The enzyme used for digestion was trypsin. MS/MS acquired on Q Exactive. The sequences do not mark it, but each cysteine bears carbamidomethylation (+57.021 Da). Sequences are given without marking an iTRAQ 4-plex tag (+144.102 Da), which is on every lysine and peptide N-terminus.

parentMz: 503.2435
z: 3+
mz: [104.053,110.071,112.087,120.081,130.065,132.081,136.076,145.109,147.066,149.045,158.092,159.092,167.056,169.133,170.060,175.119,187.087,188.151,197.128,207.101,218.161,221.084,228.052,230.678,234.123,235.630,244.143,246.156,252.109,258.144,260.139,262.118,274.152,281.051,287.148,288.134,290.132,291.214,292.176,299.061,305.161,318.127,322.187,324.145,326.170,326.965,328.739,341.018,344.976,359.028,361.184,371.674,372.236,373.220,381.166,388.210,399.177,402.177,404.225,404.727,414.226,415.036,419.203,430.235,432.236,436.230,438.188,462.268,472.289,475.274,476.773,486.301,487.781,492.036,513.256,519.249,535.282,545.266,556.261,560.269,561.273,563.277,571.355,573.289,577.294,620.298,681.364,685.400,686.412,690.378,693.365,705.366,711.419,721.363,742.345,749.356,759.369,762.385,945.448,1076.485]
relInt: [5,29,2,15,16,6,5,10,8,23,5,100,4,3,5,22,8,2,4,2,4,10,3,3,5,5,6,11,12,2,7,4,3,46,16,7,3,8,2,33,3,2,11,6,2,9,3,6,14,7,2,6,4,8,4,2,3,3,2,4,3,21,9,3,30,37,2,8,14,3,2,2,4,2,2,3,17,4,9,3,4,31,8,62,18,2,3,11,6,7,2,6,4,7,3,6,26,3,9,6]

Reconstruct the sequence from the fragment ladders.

The precursor at m/z 503.2435 with charge 3+ has a neutral mass of 1506.709 Da.

Series: y; read from: C-terminus; start: water plus a proton (19.018):
y1 175.119: +156.101 = R
y2 322.187: +147.068 = F
y3 436.230: +114.043 = N
y4 573.289: +137.059 = H
y5 759.369: +186.080 = W
y6 945.448: +186.079 = W
y7 1076.485: +131.037 = M
Whole peptide (MH+) minus the last y ion: 431.23 = maybe M + R, or T + W, after taking off the terminal +144.10; order not shown

Start at 1.007 (a proton) and follow the b series from the N-terminus:
b1 246.156: +245.149 = T with the terminal +144.10
b2 432.236: +186.080 = W
b3 563.277: +131.041 = M
b4 749.356: +186.079 = W

The spectrum is assigned to TWMWWHNFR, calculated mass 1506.710 Da.

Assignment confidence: 0.99
Annotated peaks: 159.092: imm W; 573.289: y4; 436.230: y3; 563.277: b3; 432.236: b2; 110.071: imm H; 759.369: y5; 175.119: y1; 535.282: a3; 287.148: y4(2+); 120.081: imm F; 252.109: internal-HN; 246.156: b1; 322.187: y2; 145.109: intact tag; 419.203: y3-NH3; 945.448: y6; 556.261: y4-NH3; 721.363: a4; 371.674: y5-NH3(2+); 324.145: internal-WH; 1076.485: y7; 749.356: b4; 234.123: internal-NF-CO; 104.053: imm M; 158.092: y1-NH3; 218.161: a1; 545.266: b3-H2O; 262.118: internal-NF; 290.132: internal-WM-CO; 305.161: y2-NH3; 399.177: internal-HNF; 742.345: y5-NH3; 414.226: b2-H2O; 318.127: internal-WM; 438.188: internal-WHN; 112.087: imm R-NH3